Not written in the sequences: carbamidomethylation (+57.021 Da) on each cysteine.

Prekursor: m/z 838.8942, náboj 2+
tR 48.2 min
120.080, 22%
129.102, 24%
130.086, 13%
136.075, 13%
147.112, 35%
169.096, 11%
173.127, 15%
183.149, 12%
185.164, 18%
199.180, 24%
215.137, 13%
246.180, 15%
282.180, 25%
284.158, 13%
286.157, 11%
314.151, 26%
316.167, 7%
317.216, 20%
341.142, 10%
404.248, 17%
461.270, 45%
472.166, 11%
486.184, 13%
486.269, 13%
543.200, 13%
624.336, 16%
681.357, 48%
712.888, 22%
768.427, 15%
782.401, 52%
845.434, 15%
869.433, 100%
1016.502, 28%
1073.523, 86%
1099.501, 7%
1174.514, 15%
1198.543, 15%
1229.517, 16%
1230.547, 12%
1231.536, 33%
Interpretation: CLIGCGFSTGYGSAVK (prob. 0.99)
Modified residues: only the fixed ones; Intensity explained: 58%; Bonds covered: 11 of 15; Organism: Homo sapiens; Order not fixed by the main ion series: C1-C5
Ion assignments: immonium F = 120.08 | y1-H2O = 129.10 | y1-NH3 = 130.09 | immonium Y = 136.08 | y1 = 147.11 | y2 = 246.18 | y3 = 317.22 | y4 = 404.25 | y5 = 461.27 | y6 = 624.34 | y7 = 681.36 | y8 = 782.40 | y9 = 869.43 | y10 = 1016.50 | y11 = 1073.52

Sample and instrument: The specimen is from Homo sapiens. Note that fragmentation was by HCD.